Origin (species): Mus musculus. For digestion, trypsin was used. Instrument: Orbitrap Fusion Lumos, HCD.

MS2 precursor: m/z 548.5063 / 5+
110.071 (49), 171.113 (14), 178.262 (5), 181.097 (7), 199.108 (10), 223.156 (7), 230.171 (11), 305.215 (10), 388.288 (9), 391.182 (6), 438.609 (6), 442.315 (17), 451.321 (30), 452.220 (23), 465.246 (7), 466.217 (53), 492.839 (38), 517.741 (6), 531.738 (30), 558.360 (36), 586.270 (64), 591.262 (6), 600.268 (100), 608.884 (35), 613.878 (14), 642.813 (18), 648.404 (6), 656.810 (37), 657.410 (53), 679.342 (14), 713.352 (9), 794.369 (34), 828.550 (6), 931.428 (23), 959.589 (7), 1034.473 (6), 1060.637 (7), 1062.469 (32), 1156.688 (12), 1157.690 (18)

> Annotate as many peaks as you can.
[(451.321, "y1 +K(+304.21)"), (442.315, "y2(2+) +K(+304.21)"), (492.839, "y3(2+) +T"), (558.360, "y4(2+) +M"), (608.884, "y5(2+) +T"), (657.410, "y6(2+) +P"), (438.609, "y6(3+)"), (465.246, "b1 +(+304.21)-C(+57.02)"), (679.342, "b3 +VD"), (794.369, "b4 +D"), (931.428, "b5 +H"), (466.217, "b5(2+)"), (1062.469, "b6 +M"), (531.738, "b6(2+)"), (600.268, "b7(2+) +H"), (656.810, "b8(2+) +L"), (713.352, "b9(2+) +I"), (648.404, "y6-H2O(2+)"), (591.262, "b7-H2O(2+)"), (1034.473, "a6"), (171.113, "internal PT-CO"), (181.097, "internal PT-H2O"), (199.108, "internal PT"), (110.071, "imm. H"), (305.215, "intact tag")]

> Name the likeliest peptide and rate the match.
1. (+304.21)-C(+57.02)VDDHMHLIPTMTK(+304.21)K(+304.21) - 0.99